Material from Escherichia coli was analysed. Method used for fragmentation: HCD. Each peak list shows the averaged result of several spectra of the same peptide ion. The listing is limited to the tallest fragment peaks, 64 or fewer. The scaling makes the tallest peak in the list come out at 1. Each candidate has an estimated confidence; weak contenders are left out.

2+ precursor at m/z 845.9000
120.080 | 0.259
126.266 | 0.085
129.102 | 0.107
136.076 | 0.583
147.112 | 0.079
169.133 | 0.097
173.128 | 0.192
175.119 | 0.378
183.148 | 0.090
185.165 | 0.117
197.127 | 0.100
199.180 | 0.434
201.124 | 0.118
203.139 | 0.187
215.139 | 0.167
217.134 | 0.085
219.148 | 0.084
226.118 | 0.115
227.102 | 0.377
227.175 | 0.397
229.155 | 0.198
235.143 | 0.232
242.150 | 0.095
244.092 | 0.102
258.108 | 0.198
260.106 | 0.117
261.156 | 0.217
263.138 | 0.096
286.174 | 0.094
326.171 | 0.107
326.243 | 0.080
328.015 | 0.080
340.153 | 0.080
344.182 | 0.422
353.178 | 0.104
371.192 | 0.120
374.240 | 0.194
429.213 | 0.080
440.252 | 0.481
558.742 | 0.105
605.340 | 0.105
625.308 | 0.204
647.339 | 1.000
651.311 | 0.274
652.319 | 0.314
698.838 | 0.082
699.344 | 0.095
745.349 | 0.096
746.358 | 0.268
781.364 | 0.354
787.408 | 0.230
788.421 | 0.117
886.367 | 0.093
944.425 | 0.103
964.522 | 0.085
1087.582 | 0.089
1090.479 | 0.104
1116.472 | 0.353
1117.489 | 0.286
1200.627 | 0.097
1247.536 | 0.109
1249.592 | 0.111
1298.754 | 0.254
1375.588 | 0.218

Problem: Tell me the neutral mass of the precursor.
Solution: The neutral mass is 1689.785 Da, from (m/z − 1.00728) × 2.

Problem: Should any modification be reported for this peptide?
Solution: No, there is none to report.

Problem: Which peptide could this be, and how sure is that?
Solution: MVHNGIEYGDMQLIA
ID confidence: secure, 99%

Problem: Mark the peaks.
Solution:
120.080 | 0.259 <n/a>
126.266 | 0.085 <n/a>
129.102 | 0.107 <n/a>
136.076 | 0.583 <imm. Y>
147.112 | 0.079 <n/a>
169.133 | 0.097 <n/a>
173.128 | 0.192 <n/a>
175.119 | 0.378 <n/a>
183.148 | 0.090 <n/a>
185.165 | 0.117 <n/a>
197.127 | 0.100 <n/a>
199.180 | 0.434 <n/a>
201.124 | 0.118 <n/a>
203.139 | 0.187 <y_2>
215.139 | 0.167 <n/a>
217.134 | 0.085 <n/a>
219.148 | 0.084 <n/a>
226.118 | 0.115 <n/a>
227.102 | 0.377 <n/a>
227.175 | 0.397 <n/a>
229.155 | 0.198 <n/a>
235.143 | 0.232 <n/a>
242.150 | 0.095 <n/a>
244.092 | 0.102 <n/a>
258.108 | 0.198 <n/a>
260.106 | 0.117 <n/a>
261.156 | 0.217 <n/a>
263.138 | 0.096 <n/a>
286.174 | 0.094 <n/a>
326.171 | 0.107 <n/a>
326.243 | 0.080 <n/a>
328.015 | 0.080 <n/a>
340.153 | 0.080 <n/a>
344.182 | 0.422 <n/a>
353.178 | 0.104 <n/a>
371.192 | 0.120 <n/a>
374.240 | 0.194 <n/a>
429.213 | 0.080 <n/a>
440.252 | 0.481 <n/a>
558.742 | 0.105 <b_10 2+>
605.340 | 0.105 <n/a>
625.308 | 0.204 <n/a>
647.339 | 1.000 <n/a>
651.311 | 0.274 <n/a>
652.319 | 0.314 <b_6>
698.838 | 0.082 <n/a>
699.344 | 0.095 <n/a>
745.349 | 0.096 <n/a>
746.358 | 0.268 <n/a>
781.364 | 0.354 <b_7>
787.408 | 0.230 <n/a>
788.421 | 0.117 <n/a>
886.367 | 0.093 <n/a>
944.425 | 0.103 <b_8>
964.522 | 0.085 <n/a>
1087.582 | 0.089 <n/a>
1090.479 | 0.104 <n/a>
1116.472 | 0.353 <b_10>
1117.489 | 0.286 <b_10 isotope>
1200.627 | 0.097 <n/a>
1247.536 | 0.109 <b_11>
1249.592 | 0.111 <n/a>
1298.754 | 0.254 <n/a>
1375.588 | 0.218 <b_12>

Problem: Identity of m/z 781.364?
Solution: The peak at m/z 781.364 is assigned to b_7, which represents the first 7 residues (MVHNGIE), charge 1+.

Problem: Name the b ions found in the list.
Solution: b6, b7, b8, b10, b11 and b12.

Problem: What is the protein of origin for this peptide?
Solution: 6-phosphogluconate dehydrogenase, decarboxylating (gnd, P00350), residues 184 to 198.

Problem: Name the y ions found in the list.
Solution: y2.